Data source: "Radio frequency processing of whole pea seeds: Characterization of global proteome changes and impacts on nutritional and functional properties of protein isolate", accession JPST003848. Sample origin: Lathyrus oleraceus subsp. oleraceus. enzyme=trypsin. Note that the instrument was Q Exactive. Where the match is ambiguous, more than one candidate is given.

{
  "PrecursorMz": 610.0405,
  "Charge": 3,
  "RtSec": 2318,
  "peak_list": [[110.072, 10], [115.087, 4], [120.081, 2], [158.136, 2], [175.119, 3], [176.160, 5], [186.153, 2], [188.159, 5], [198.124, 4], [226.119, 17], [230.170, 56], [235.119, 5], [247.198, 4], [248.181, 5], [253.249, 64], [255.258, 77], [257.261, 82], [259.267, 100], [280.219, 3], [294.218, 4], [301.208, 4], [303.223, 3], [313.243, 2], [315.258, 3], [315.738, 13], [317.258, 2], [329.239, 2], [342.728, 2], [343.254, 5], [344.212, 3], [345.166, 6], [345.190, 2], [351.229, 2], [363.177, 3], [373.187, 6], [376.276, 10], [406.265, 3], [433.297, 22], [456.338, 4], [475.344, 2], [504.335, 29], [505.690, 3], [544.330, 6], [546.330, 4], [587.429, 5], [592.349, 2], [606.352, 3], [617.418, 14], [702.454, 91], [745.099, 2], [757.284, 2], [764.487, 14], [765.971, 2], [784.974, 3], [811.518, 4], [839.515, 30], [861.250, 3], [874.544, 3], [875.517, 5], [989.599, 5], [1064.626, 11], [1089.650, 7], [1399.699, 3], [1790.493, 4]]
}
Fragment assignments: y1 = 376.276 | y2 = 433.297 | y3 = 504.335 | y4 = 617.418 | y5 = 764.487 | y7 = 989.599 | b1 = 587.429 | b1^2 = 294.218 | b2 = 702.454 | b3 = 839.515 | b5 = 1064.626 | b6^2 = 606.352 | y6-17 = 875.517 | b2-18^2 = 342.728 | a3 = 811.518 | internal HPQ = 363.177 | internal PQF = 373.187 | immonium H = 110.072 | immonium F = 120.081 | tag ion = 230.170
What it could be:
- [TMT6plex]-K[TMT6plex]N[Deamidated]HPQFLAGK[TMT6plex], confident, 99%
Monoisotopic mass: 1827.0975 Da; Explained intensity: 40%; Bonds covered: 8 of 9; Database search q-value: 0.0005; Taxon: Pisum sativum; Residues the ladder does not order: P4-Q5